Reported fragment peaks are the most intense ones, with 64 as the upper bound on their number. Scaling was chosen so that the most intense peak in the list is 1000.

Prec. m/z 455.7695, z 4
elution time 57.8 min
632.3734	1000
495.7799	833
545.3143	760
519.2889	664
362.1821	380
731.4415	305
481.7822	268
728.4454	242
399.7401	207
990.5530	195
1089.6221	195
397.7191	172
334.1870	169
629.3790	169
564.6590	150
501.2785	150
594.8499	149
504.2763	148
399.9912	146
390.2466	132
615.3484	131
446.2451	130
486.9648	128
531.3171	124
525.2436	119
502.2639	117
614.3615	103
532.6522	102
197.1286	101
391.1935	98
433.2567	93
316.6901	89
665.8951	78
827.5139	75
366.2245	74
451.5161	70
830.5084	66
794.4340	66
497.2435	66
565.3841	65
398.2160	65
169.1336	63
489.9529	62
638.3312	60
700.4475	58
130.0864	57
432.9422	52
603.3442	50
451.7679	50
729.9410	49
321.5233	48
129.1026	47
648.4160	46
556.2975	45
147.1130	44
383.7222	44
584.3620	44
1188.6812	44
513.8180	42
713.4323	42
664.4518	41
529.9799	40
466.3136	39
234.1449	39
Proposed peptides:
1) [Gln->pyro-Glu]-QLHYLRPVVVLERSK 99%
Modifications: cyclisation to pyroglutamate on the N-terminus
Elemental formula: C84H138N24O21
Precursor error: +1.1 ppm
Explained intensity: 78%
Backbone bonds with an ion: 13 of 14
Organism: Homo sapiens
Order not shown by the fragments: Q1-L2
Fragment matches:
  129.1026 y1-18
  130.0864 y1-17
  147.1130 y1
  197.1286 a2
  234.1449 y2
  316.6901 y5^2
  334.1870 a3
  362.1821 b3
  366.2245 y6^2
  390.2466 y3
  397.7191 b6^2
  399.7401 y13^4
  399.9912 y13^4 M+1
  433.2567 int(YLR)
  446.2451 b7^2
  451.5161 parent-17^4
  451.7679 parent-17^4 M+1
  466.3136 int(LRPV)
  486.9648 y12^3
  495.7799 b8^2
  501.2785 y4-18
  502.2639 y4-17
  513.8180 y9^2
  519.2889 y4
  525.2436 b4
  532.6522 y13^3
  545.3143 b9^2
  594.8499 b10^2
  614.3615 y5-18
  615.3484 y5-17
  632.3734 y5
  638.3312 b5
  648.4160 y11^2
  713.4323 y6-18
  729.9410 y12^2
  731.4415 y6
  794.4340 b6
  830.5084 y7
  990.5530 b8
  1089.6221 b9
  1188.6812 b10

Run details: The origin of the sample is Homo sapiens. Experimental condition: strain: U2OS; treatment: untreated; time: 0 h; extract: His10-SUMO-2 conjugate purification (denaturing). For digestion, trypsin was used. The method of fragmentation was HCD.